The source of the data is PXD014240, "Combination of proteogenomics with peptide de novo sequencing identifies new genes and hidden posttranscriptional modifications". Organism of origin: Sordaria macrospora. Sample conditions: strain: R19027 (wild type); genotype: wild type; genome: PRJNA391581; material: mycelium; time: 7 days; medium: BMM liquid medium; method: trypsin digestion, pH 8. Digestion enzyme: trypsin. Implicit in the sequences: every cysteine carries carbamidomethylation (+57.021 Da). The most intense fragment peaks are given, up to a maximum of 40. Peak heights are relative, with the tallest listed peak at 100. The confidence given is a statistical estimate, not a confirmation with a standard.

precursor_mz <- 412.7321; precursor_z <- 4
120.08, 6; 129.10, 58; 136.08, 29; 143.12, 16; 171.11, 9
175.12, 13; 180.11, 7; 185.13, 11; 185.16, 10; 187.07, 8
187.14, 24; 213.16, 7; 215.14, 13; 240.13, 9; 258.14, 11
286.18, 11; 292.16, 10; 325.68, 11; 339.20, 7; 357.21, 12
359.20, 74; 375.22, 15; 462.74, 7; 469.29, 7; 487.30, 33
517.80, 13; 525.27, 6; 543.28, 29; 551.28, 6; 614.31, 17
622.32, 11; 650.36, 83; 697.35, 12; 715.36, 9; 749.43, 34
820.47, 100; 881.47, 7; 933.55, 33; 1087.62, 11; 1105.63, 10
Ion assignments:
820.47: y_7
650.36: y_5
359.20: y_3
749.43: y_6
933.55: y_8
487.30: y_4
543.28: b_5
136.08: immonium Y
187.14: int TL-28
614.31: b_6
143.12: int AV-28
375.22: y_6^2+
175.12: y_1
215.14: int TL
517.80: y_9^2+
357.21: b_3
697.35: b_7-18
286.18: int ATL
185.13: int LA
325.68: y_5^2+
1087.62: y_10-18
258.14: b_2
1105.63: y_10
292.16: int YK
715.36: b_7
171.11: int AV
240.13: b_2-18
187.07: int GE
469.29: y_4-18
180.11: y_3^2+
881.47: b_9-18
339.20: b_3-18
525.27: b_5-18
Plausible peptides:
1) KEVGEATLAVYKPSR | high
Modified residues: none | Calculated mass: 1646.8992 Da | Bond coverage: 11 of 14 | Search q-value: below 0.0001 | Protein: Uncharacterized protein (SMACR_01926, A0A8S8ZCG9) | Position in protein: 301-315 | Taxon: Sordaria macrospora | Precursor neutral mass: 1646.899 Da